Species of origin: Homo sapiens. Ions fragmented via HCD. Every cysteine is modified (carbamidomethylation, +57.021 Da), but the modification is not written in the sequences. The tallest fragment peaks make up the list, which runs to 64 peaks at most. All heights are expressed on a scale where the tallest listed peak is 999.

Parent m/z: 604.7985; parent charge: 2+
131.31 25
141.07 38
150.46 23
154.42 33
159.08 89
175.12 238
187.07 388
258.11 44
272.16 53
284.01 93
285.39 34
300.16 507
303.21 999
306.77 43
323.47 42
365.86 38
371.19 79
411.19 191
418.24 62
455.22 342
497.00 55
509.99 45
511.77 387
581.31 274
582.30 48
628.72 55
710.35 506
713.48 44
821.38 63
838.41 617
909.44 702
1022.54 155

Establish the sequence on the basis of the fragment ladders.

Precursor (2+) at m/z 604.7985: neutral mass 1207.582 Da.

Reading the y ions from the C-terminus, with water plus a proton (19.018) as the start:
y1 175.12: +156.10 = R
y2 303.21: +128.09 = K
y3 418.24: +115.03 = D
y4 581.31: +163.07 = Y
y5 710.35: +129.04 = E
y6 838.41: +128.06 = Q
y7 909.44: +71.03 = A
y8 1022.54: +113.10 = L/I
Last y -> MH+ (whole peptide): 186.05 = maybe A + D, or E + G; order not shown

b series, reading in from the N-terminus, initial value a proton (1.007):
b 187.07: +186.06 = maybe W, or A + D, or E + G; order not shown
b 300.16: +113.09 = L/I
b 371.19: +71.03 = A

That gives [gap 186.06]LAQEYDKR; these steps do not settle the rest. Any L could be I.

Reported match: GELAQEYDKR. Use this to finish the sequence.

186.06 Da is GE, whose residues add up to 186.064.
Total: 1207.583 Da calculated, 1207.582 Da from the precursor.

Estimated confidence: 0.99
Peak assignments: 159.08 = a2, 175.12 = y1, 187.07 = b2, 258.11 = internal QE, 272.16 = a3, 300.16 = b3, 303.21 = y2, 371.19 = b4, 411.19 = y6-NH3^2+, 418.24 = y3, 455.22 = y7^2+, 511.77 = y8^2+, 581.31 = y4, 710.35 = y5, 821.38 = y6-NH3, 838.41 = y6, 909.44 = y7, 1022.54 = y8